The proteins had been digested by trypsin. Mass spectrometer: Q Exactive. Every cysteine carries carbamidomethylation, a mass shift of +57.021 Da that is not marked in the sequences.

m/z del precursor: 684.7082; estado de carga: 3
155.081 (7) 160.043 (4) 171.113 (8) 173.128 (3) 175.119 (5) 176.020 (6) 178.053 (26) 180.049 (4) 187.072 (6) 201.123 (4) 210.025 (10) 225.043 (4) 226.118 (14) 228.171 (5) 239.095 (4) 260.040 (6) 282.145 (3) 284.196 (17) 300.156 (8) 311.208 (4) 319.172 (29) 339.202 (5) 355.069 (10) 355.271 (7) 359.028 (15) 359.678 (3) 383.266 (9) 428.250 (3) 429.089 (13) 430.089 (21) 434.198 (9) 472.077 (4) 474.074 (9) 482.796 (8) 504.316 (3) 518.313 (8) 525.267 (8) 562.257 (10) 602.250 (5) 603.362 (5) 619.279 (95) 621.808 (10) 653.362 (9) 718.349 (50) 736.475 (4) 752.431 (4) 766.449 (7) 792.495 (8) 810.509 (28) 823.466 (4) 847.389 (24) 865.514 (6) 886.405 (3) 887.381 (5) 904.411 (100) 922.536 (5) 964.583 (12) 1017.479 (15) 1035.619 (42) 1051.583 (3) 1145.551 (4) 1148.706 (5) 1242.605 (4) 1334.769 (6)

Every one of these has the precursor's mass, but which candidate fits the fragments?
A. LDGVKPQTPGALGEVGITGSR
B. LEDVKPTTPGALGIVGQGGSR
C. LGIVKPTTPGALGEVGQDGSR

Answer: C, LGIVKPTTPGALGEVGQDGSR. Counting the matched b and y ions gives 2 for A, 2 for B and 23 for C.

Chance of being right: 99%
Marked peaks:
ion	m/z
internal PG	155.081
b2	171.113
y1	175.119
internal GE	187.072
internal PGA	226.118
internal VK	228.171
internal PTT-H2O	282.145
b3	284.196
internal PTT	300.156
y3	319.172
internal PGAL	339.202
a4	355.271
y7^2	359.678
b4	383.266
internal KPTT	428.250
y4	434.198
b10^2	482.796
b11^2	518.313
internal PTTPGA	525.267
y5	562.257
y6-NH3	602.250
b13^2	603.362
y6	619.279
y13^2	621.808
y7	718.349
b8-H2O	792.495
b8	810.509
y8	847.389
y9-H2O	886.405
y9-NH3	887.381
y9	904.411
b10	964.583
b11	1035.619
y12	1145.551
b12	1148.706
y13	1242.605
b14	1334.769